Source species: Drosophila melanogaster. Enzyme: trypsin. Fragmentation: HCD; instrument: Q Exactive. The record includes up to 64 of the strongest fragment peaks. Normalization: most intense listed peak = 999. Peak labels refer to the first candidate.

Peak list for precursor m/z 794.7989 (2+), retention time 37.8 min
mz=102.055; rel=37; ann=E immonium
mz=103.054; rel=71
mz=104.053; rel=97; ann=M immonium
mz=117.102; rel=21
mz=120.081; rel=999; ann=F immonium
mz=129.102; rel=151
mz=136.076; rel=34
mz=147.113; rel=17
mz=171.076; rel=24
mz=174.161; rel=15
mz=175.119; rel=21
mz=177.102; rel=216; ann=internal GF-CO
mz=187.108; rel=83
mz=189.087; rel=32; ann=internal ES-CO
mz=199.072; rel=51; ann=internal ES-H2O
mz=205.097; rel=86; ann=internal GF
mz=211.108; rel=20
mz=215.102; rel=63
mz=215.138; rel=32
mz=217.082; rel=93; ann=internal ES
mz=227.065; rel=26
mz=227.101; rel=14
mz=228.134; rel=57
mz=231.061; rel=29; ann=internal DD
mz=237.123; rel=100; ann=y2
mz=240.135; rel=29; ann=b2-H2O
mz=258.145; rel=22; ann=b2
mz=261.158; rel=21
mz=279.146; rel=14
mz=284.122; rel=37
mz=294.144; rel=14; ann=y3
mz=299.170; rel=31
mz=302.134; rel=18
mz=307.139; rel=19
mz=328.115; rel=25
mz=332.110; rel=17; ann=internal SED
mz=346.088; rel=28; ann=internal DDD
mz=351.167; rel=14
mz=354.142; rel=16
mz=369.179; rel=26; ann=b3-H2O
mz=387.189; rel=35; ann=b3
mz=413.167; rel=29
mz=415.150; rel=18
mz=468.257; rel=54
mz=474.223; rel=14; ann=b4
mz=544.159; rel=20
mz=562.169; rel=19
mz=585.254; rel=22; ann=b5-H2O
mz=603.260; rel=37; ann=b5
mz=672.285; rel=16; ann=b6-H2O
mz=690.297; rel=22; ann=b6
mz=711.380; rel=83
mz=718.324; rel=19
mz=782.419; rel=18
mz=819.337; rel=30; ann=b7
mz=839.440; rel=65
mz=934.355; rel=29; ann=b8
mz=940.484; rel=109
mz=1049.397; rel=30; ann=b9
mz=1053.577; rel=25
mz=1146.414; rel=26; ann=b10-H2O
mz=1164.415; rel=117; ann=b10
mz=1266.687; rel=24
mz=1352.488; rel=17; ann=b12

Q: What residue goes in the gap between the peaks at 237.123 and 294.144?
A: With a residue mass of 57.021, glycine (G) matches the gap of 57.021.

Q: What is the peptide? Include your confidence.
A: KEESESEDDDMGFA
How sure: 0.99
Alternative assignments: -

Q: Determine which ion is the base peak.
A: The ion F immonium accounts for m/z 120.081: the immonium ion of phenylalanine.

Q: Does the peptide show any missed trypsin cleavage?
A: n = 1; after K1.